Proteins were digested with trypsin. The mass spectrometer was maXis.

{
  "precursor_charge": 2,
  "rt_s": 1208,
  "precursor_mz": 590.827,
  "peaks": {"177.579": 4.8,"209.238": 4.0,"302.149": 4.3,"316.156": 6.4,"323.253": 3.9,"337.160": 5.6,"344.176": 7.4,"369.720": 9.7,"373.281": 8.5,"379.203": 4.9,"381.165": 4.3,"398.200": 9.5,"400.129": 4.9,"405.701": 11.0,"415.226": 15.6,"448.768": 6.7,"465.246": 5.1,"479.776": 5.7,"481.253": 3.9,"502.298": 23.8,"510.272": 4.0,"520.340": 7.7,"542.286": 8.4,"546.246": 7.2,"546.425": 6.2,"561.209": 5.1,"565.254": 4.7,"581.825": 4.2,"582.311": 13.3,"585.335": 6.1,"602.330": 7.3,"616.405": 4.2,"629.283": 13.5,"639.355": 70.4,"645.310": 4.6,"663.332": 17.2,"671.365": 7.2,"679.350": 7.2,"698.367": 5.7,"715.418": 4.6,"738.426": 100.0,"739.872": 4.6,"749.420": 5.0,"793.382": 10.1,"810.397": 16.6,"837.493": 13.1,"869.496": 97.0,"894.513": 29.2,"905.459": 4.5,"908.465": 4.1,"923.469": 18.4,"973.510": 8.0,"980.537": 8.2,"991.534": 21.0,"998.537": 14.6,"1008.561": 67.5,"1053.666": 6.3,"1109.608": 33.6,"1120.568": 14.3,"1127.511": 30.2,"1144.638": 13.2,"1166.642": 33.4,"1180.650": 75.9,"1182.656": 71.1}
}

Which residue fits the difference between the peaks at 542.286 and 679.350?
A gap of 137.064 fits histidine (H), residue mass 137.059.

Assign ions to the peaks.
369.720	y6^2
465.246	internal HVID
502.298	y4
542.286	b6
581.825	prec-18^2
582.311	prec-17^2
639.355	y5
679.350	b7
738.426	y6
837.493	y7
894.513	y8
991.534	y9-17
1008.561	y9
1109.608	y10
1180.650	prec

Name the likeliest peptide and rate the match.
ATNGVVHVIDR
Confidence in the match: 0.99

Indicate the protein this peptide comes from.
Periostin (POSTN, Q15063), residues 218 to 228.

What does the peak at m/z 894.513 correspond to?
m/z 894.513 is labelled y8, which refers to the last 8 residues (GVVHVIDR), charge 1+.